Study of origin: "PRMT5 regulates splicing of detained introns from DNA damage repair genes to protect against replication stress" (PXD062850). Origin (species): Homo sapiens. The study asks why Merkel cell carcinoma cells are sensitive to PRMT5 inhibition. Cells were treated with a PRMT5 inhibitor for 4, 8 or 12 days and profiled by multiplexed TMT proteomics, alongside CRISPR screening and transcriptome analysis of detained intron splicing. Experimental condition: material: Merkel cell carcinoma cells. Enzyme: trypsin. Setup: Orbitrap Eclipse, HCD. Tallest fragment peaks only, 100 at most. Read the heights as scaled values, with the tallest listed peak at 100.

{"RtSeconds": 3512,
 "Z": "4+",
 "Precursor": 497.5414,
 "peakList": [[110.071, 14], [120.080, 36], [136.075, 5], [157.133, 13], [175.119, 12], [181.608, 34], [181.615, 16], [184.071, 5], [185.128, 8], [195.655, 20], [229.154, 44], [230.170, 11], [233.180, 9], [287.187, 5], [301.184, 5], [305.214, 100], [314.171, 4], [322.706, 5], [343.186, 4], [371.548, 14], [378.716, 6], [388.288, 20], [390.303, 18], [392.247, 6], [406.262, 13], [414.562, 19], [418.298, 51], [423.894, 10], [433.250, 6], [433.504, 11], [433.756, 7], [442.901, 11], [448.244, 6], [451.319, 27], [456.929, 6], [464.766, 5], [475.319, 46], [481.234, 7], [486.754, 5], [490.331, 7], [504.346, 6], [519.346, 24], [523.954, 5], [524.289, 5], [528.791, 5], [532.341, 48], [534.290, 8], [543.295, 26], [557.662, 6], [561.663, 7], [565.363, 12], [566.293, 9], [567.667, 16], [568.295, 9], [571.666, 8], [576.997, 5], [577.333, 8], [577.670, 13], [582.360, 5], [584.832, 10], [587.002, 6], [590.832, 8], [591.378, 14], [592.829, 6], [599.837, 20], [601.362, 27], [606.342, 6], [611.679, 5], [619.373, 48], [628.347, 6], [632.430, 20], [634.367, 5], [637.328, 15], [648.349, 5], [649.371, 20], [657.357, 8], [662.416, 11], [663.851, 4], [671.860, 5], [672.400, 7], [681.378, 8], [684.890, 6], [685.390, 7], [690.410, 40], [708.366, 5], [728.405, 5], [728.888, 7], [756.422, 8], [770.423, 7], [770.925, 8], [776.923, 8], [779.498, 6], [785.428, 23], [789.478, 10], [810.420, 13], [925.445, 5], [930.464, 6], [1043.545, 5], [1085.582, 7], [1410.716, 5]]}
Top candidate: not identified
Neutral mass: 1986.136 Da